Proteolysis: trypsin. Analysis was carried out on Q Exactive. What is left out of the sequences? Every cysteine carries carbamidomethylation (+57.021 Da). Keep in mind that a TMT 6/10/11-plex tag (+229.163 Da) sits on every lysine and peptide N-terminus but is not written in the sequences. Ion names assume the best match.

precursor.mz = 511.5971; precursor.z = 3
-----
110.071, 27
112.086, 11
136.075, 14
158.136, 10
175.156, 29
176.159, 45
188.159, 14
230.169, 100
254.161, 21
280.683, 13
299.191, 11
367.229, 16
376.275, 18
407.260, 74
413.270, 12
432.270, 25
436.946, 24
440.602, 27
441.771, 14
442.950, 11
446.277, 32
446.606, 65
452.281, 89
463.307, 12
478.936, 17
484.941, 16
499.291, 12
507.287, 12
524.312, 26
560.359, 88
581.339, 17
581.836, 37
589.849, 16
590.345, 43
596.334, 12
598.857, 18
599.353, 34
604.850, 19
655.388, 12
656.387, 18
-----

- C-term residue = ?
  Lysine (K)

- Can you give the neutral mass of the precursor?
  Taking the proton mass 1.00728 off the m/z and then multiplying by 3 gives 1531.769 Da.

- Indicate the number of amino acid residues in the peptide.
  Number of residues: 8.

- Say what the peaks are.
  376.28 (y(1)), 463.31 (y(2)), 560.36 (y(3)), 280.68 (y(3)++), 407.26 (y(5)++), 446.28 (y(2)-NH3), 441.77 (y(6)-H3PO4++), 478.94 (p-H3PO4+++), 112.09 (imm R-NH3), 230.17 (cleaved tag)

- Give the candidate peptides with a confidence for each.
  S(+79.97)RS(+79.97)PRPSK
Confidence in the match: 99%

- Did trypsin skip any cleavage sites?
  Yes, 1; the enzyme did not cut after R2.

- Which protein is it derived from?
  Pre-mRNA-splicing factor CWC25 homolog (CWC25, Q9NXE8), residues 293 to 300.